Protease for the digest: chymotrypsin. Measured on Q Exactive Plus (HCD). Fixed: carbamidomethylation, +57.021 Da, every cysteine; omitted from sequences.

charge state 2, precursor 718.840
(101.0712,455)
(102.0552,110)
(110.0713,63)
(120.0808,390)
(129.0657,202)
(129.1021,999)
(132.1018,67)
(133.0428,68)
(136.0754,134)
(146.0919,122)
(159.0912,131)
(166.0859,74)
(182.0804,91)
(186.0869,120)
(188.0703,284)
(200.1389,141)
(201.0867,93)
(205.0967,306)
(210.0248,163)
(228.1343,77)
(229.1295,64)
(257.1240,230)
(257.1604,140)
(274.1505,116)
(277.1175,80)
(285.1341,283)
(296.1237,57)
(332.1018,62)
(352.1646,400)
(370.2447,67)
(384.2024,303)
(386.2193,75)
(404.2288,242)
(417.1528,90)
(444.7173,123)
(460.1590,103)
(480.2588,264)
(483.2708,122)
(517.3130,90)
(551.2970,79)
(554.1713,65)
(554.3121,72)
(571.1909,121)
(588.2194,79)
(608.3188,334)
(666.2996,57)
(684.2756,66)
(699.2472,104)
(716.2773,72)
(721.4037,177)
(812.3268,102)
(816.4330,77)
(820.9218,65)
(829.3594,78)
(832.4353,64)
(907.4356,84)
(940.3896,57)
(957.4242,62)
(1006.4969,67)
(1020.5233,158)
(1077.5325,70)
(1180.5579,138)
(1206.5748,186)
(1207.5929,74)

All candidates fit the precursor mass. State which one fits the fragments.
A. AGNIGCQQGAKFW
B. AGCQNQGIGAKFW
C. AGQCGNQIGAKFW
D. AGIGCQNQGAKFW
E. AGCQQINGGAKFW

Option C.

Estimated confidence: 99%
Fragment annotation:
mz,ion
101.0712,a2
352.1646,y2
120.0808,Imm-F
608.3188,y5
205.0967,y1
480.2588,y3
404.2288,int GAKF
257.1240,b3
129.0657,b2
721.4037,y6
1020.5233,y9
200.1389,int AK
257.1604,int GAK
1180.5579,y10
159.0912,Imm-W
571.1909,b6-NH3
186.0869,int GQ
699.2472,b7-NH3
460.1590,int QCGN
812.3268,b8-NH3
417.1528,b4
551.2970,y4
588.2194,b6
829.3594,b8
716.2773,b7
133.0428,Imm-C(cam)
370.2447,int IGAK
229.1295,a3
832.4353,y7-NH3
957.4242,b10
332.1018,int CGN
940.3896,b10-NH3